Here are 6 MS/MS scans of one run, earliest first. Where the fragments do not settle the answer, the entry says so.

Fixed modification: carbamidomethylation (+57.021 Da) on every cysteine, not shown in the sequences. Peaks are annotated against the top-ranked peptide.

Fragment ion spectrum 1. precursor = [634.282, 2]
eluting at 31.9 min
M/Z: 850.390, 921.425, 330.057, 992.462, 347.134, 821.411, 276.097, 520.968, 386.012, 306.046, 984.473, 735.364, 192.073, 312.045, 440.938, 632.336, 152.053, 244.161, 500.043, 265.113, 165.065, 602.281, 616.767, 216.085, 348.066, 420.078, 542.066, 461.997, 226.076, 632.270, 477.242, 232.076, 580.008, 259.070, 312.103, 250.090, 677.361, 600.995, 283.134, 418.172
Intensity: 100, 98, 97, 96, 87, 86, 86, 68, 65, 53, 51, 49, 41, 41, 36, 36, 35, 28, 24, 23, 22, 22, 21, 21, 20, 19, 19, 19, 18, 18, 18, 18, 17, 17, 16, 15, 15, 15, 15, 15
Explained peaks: 735.364 = y7 | 850.390 = y8 | 921.425 = y9 | 992.462 = y10 | 276.097 = b2 | 347.134 = b3 | 418.172 = b4 | 259.070 = b2-NH3 | 602.281 = prec-CH4SO^2+
First choice: M(ox)QAAN(deam)GSSLTDR
Confidence: 65%
Runners-up: something else [35%]

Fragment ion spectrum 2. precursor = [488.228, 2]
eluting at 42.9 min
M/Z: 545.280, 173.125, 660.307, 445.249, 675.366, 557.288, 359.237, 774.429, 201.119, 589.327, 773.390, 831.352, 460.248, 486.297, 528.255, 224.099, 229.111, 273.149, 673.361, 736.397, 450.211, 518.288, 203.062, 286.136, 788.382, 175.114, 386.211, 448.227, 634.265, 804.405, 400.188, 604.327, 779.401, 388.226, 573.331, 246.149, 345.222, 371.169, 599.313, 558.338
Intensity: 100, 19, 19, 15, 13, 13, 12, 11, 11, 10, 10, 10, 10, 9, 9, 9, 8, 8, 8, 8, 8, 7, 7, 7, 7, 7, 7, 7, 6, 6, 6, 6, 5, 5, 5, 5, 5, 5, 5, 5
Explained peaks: 448.227 = y3 | 545.280 = y4 | 660.307 = y5 | 773.390 = y6 | 528.255 = y4-NH3 | 371.169 = PSW internal
First choice: SDIDPSWR
Confidence: 99%
Modified residues: none | Formula: C42H62N12O15 | Calculated mass: 974.4458 Da | Share of listed intensity explained: 34% | Bonds covered: 4 of 7 | Protein's organism: Pseudomonas phage | Order not fixed by the main ion series: S1-D2, S6-R8

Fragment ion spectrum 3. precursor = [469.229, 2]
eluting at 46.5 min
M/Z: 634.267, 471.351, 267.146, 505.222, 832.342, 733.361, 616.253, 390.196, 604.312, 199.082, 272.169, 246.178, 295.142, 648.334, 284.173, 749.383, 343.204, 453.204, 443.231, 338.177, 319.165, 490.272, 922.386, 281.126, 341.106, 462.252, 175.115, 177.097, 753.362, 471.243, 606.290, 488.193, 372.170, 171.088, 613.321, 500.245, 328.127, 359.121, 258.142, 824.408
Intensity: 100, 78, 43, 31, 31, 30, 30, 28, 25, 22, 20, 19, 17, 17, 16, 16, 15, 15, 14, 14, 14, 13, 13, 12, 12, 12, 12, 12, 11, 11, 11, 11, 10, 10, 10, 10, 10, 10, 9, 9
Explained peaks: 175.115 = y1 | 272.169 = y2 | 343.204 = y3 | 490.272 = y4 | 604.312 = y5 | 733.361 = y6 | 177.097 = a2
First choice: GFENFAPR
Confidence: 90%
Modified residues: none | Formula: C43H60N12O12 | Calculated mass: 936.4454 Da | Share of listed intensity explained: 16% | Bonds covered: 6 of 7 | Protein's organism: Pseudomonas phage | Order not fixed by the main ion series: G1-F2

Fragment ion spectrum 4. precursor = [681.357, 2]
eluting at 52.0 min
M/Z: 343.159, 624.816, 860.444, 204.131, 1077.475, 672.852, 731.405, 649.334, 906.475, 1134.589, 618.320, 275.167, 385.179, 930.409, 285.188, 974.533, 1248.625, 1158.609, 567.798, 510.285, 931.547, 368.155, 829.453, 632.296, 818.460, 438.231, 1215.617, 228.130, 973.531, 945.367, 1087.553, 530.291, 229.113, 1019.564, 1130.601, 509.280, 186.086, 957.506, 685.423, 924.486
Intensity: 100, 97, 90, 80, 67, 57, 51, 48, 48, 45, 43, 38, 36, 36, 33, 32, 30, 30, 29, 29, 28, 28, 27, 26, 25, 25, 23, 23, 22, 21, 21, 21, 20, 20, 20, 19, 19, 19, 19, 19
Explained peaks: 204.131 = y2 | 275.167 = y3 | 438.231 = y4 | 649.334 = y6 | 906.475 = y8 | 1019.564 = y9 | 510.285 = y9^2+ | 1134.589 = y10 | 567.798 = y10^2+ | 1248.625 = y11 | 624.816 = y11^2+ | 228.130 = b2 | 343.159 = b3 | 924.486 = b8 | 1087.553 = b9 | 1158.609 = b10 | 1215.617 = b11 | 632.296 = y6-NH3 | 672.852 = prec-NH3^2+
First choice: LNDLTRPNYAGK
Confidence: 99%
Modified residues: none | Formula: C59H96N18O19 | Calculated mass: 1360.7099 Da | Share of listed intensity explained: 54% | Bonds covered: 9 of 11 | Protein's organism: Pseudomonas phage | Order not fixed by the main ion series: T5-R6, P7-N8

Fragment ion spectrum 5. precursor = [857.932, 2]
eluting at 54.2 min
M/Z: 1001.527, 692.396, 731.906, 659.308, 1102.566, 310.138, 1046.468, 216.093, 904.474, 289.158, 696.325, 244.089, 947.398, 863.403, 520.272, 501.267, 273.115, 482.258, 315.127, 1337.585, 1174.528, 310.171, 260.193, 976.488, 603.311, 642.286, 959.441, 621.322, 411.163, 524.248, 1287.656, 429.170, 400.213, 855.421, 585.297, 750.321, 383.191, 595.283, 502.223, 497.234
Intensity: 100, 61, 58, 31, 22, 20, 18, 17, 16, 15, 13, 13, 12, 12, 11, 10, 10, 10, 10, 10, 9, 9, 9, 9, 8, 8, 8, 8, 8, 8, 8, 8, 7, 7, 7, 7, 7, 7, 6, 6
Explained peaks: 482.258 = y4 | 692.396 = y6 | 904.474 = y8 | 1001.527 = y9 | 501.267 = y9^2+ | 1102.566 = y10 | 1287.656 = y13 | 524.248 = b7-H2O | 595.283 = b8-H2O | 696.325 = b9-H2O | 310.138 = PPD internal | 315.127 = EGGA internal | 520.272 = PPDPL internal | 621.322 = PPDPLT internal
First choice: ALGGEGGATPPDPLTAYK
Confidence: 90%
Modified residues: none | Formula: C76H119N19O26 | Calculated mass: 1713.8574 Da | Share of listed intensity explained: 49% | Bonds covered: 6 of 17 | Protein's organism: Pseudomonas phage | Order not fixed by the main ion series: A1-E5, G6-A8, P11-D12, P13-L14, T15-K18

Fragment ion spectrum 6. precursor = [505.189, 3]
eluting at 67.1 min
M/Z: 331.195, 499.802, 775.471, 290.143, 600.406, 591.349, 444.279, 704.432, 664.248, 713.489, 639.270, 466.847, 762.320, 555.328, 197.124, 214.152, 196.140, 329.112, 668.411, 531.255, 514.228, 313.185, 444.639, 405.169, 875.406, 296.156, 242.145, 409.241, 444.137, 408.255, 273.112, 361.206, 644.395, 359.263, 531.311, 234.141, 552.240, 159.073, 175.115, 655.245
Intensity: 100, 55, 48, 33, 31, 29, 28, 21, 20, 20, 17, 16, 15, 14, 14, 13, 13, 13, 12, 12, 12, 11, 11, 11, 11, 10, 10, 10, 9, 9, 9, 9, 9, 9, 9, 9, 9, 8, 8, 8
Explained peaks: 175.115 = y1 | 290.143 = y2 | 405.169 = y3 | 552.240 = y4 | 639.270 = y5 | 664.248 = y11^2+ | 466.847 = y12^3+ | 655.245 = y11-H2O^2+ | 159.073 = a2
First choice: DAGFLDSMSFDDR + a potassium ion in place of a proton (+37.956 Da) (site open)
Confidence: 40%
Runners-up: something else [60%]

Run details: The sample material stems from Pseudomonas phage LUZ19. Proteomic characterisation of purified virions of the lytic Pseudomonas aeruginosa phage LUZ19, done alongside cryo-electron microscopy of the virion structure and cryo-electron tomography of its attachment to host cells. A single sample was analysed to identify the virion proteins. Protein digestion was performed with trypsin. For these measurements the instrument was impact II.